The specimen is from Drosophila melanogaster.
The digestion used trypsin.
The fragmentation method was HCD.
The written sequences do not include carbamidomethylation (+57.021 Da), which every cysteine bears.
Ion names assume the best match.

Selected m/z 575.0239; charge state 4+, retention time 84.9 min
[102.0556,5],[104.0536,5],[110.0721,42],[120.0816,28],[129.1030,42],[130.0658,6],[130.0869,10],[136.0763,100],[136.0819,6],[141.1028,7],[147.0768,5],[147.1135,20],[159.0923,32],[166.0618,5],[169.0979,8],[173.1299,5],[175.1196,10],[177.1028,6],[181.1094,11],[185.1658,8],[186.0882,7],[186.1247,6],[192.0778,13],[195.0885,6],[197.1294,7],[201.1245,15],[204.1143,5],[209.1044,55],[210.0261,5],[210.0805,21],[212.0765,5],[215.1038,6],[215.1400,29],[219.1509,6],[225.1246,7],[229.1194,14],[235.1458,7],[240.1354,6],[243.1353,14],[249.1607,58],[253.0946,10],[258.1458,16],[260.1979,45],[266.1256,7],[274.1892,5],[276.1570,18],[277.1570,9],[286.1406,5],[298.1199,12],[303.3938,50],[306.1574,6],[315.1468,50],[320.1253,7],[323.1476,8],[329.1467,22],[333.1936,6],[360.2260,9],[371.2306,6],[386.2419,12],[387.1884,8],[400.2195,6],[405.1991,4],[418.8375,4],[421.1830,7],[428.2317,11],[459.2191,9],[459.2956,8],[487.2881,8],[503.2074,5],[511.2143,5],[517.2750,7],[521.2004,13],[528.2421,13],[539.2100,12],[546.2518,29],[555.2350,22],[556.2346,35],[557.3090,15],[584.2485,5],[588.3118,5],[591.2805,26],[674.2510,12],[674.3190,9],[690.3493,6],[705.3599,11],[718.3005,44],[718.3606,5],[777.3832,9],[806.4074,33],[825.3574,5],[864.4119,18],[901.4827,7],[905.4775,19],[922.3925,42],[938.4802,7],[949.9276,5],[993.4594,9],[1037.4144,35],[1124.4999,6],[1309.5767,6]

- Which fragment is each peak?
  147.1135 [y1] | 276.1570 [y2] | 405.1991 [y3] | 591.2805 [y4] | 690.3493 [y5] | 777.3832 [y6] | 864.4119 [y7] | 993.4594 [y8] | 1124.4999 [y9] | 1309.5767 [y11] | 277.1570 [b2] | 129.1030 [y1-H2O] | 130.0869 [y1-NH3] | 258.1458 [y2-H2O] | 387.1884 [y3-H2O] | 249.1607 [a2] | 306.1574 [int PAH] | 421.1830 [int PAHD] | 584.2485 [int PAHDY] | 102.0556 [imm. E] | 104.0536 [imm. M] | 110.0721 [imm. H] | 136.0763 [imm. Y] | 159.0923 [imm. W]

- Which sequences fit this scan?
  IYPAHDYKGQMESSVWEEK
Confidence: firm, 99%

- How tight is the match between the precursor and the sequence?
  m/z (calc) = 575.0190; error = +8.5 ppm.